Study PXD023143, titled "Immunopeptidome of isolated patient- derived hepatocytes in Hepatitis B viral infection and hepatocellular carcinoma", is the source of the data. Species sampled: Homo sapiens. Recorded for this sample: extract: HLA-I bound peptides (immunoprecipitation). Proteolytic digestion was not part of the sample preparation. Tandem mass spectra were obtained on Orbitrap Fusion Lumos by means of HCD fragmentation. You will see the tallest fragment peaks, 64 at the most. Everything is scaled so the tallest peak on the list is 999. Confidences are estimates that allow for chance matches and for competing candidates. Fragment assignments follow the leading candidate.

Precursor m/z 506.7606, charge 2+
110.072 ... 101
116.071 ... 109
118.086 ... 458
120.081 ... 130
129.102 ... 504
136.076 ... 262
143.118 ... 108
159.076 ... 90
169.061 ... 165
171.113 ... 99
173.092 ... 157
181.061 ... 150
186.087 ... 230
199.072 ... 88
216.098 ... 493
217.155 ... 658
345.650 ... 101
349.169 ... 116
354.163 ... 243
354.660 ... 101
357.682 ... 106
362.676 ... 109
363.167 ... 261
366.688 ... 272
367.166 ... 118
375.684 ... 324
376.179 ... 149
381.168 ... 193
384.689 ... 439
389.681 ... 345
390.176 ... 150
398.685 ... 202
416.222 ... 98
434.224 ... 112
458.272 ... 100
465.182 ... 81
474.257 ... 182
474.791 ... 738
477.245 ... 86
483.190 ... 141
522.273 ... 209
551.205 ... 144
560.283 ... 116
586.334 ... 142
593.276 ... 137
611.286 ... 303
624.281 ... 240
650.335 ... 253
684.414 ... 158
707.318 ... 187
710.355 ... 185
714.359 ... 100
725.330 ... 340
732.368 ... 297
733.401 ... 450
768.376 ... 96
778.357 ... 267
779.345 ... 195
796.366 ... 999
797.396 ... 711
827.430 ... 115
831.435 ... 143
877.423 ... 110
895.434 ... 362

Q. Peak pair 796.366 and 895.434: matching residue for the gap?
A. That is a gap of 99.068, so it matches valine (V) (residue mass 99.068).

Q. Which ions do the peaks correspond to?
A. 118.086 y1; 136.076 imm(Y); 143.118 int AV-CO; 169.061 b2-NH3; 171.113 int AV; 173.092 int TA; 186.087 b2; 217.155 y2; 354.163 b6-H2O^2; 363.167 b6^2; 389.681 b7-H2O^2; 390.176 b7-NH3^2; 398.685 b7^2; 477.245 b4; 483.190 int YM[+15.9949]TA; 560.283 b5-CH4SO; 624.281 b5; 707.318 b6-H2O; 725.330 b6; 732.368 b7-CH4SO; 768.376 a7; 778.357 b7-H2O; 779.345 b7-NH3; 796.366 b7; 827.430 y7; 831.435 b8-CH4SO; 877.423 b8-H2O; 895.434 b8

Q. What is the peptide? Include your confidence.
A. {"GQKYM[+15.9949]TAVV": 0.99}

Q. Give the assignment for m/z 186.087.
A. Ion: b2. m/z: 186.087. Corresponds to the first 2 residues (GQ), charge 1+.